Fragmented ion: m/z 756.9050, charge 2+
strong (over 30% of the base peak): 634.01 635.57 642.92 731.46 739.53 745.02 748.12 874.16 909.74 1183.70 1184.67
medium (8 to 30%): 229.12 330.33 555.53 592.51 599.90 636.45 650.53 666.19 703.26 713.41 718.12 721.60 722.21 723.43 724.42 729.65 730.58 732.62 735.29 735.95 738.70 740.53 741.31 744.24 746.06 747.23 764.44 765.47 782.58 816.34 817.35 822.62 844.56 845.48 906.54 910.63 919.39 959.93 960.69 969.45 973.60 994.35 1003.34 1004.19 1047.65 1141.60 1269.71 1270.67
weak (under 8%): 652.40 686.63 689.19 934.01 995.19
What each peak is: y6 = 731.46; y7 +L = 844.56; y8 +E = 973.60; y10 +PL = 1183.70; y10 2+ = 592.51; y11 2+ +T = 642.92; b2 +NN = 229.12; b3 +T = 330.33; b7 = 782.58; b10 +PYV = 1141.60; b11 +Q = 1269.71; y11-H2O 2+ = 634.01; b6-NH3 = 652.40; b7-H2O = 764.44; precursor-H2O 2+ = 748.12; y6 M+1 = 732.62; y7 M+1 = 845.48; y10 M+1 = 1184.67; b11 M+1 = 1270.67
Candidate: NNTPLELPYVQPK - secure
Modified residues: none
Molecular formula: C69H109N17O21
Monoisotopic mass: 1511.7984 Da
Bond coverage: 7 of 12
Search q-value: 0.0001
Protein: AMP deaminase 2 (CGI_10021640, K1RDK1)
Position in protein: 241-253
Neutral mass: 1511.795 Da
Residues whose order the peaks leave open: P4-L5, P8-V10, P12-K13

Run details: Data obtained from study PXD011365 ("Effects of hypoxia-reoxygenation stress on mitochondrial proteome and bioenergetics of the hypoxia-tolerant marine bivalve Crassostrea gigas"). organism=Magallana gigas. Recorded for this sample: material: gill mitochondria; extract: phosphoprotein-enriched mitochondrial proteins. Proteins were proteolysed with trypsin. Fragment tolerance: 0.5 m/z.